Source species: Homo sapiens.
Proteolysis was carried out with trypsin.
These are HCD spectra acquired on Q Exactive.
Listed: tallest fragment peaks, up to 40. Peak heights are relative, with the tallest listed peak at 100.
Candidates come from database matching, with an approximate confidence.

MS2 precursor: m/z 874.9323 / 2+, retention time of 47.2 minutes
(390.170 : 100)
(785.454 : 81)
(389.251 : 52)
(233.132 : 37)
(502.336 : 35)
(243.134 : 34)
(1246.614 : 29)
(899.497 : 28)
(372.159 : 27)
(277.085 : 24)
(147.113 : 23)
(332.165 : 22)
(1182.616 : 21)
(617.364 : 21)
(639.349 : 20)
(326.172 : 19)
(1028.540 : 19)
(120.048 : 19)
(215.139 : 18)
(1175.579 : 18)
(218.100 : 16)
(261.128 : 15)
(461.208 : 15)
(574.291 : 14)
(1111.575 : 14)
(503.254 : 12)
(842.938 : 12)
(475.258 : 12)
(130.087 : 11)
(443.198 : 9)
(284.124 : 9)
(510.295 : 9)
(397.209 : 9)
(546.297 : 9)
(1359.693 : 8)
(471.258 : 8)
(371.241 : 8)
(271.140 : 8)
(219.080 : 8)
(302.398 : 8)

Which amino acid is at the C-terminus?
That is lysine (K).

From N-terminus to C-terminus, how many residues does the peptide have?
The peptide is 14 residues long.

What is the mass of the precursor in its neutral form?
The calculation (m/z − 1.00728) × 2 returns 1747.850 Da.

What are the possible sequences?
LEM(+15.99)IAM(+15.99)ENPADLK(+114.04)K (firm)

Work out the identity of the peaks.
y1	147.113
y2	389.251
y3	502.336
y4	617.364
y6	785.454
y7	899.497
y8	1028.540
y9	1175.579
y10	1246.614
y11	1359.693
b2	243.134
b3	390.170
b4	503.254
b5	574.291
y1-NH3	130.087
y2-H2O	371.241
y9-CH4SO	1111.575
y10-CH4SO	1182.616
b3-CH4SO	326.172
b3-H2O	372.159
b5-CH4SO	510.295
a2	215.139
a4	475.258
a5	546.297
precursor-CH4SO++	842.938
AM(+15.99) internal	219.080
M(+15.99)I-CO internal	233.132
M(+15.99)I internal	261.128
EM(+15.99) internal	277.085
PAD internal	284.124
M(+15.99)IA internal	332.165
PADL internal	397.209
EM(+15.99)IA internal	461.208
DLK(+114.04) internal	471.258
PADLK(+114.04) internal	639.349

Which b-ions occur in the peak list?
b2, b3, b4 and b5.

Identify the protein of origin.
Ubiquitin-protein ligase E3A (UBE3A, Q05086), residues 540 to 553.

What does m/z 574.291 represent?
Identity of m/z 574.291: b5 - the first 5 residues (LEMIA), charge 1+.

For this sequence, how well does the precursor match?
The calculated m/z comes out at 874.9315, for an error of +0.9 ppm.